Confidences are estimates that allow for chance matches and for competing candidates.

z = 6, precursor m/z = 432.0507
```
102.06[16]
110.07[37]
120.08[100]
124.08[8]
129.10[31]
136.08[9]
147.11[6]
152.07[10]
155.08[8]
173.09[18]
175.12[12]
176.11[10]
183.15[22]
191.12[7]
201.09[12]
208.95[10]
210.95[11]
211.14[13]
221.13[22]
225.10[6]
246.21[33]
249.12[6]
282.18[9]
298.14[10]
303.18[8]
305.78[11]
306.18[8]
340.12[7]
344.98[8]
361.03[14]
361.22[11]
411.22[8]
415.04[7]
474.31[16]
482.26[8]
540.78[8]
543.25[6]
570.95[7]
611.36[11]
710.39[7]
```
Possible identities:
1. AEPLAFTFSHDYKGSTSHHLVSR	0.90
PTMs: none | Elemental formula: C116H171N33O35 | Species: Homo sapiens | Precursor neutral mass: 2586.261 Da | Order not shown by the fragments: A1-E2, F6-F8, S9-K13, G14-H18, V21-S22
Annotated peaks: Imm-E at 102.06, Imm-H at 110.07, Imm-F at 120.08, Imm-Y at 136.08, a2 at 173.09, y1 at 175.12, internal PL-CO at 183.15, b2 at 201.09, internal PL at 211.14, internal FT-CO at 221.13, internal SH at 225.10, internal FT at 249.12, internal PLA at 282.18, b3 at 298.14, y5++ at 306.18, internal SHD at 340.12, y3 at 361.22, b4 at 411.22, y4 at 474.31, b5 at 482.26, y10++ at 540.78, y15+++ at 570.95, y5 at 611.36

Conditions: The biological source of the sample is Homo sapiens. Sample conditions: material: HDL from plasma; clinical group: healthy control (potential kidney donor). Protein cleavage by trypsin. Acquired on Q Exactive.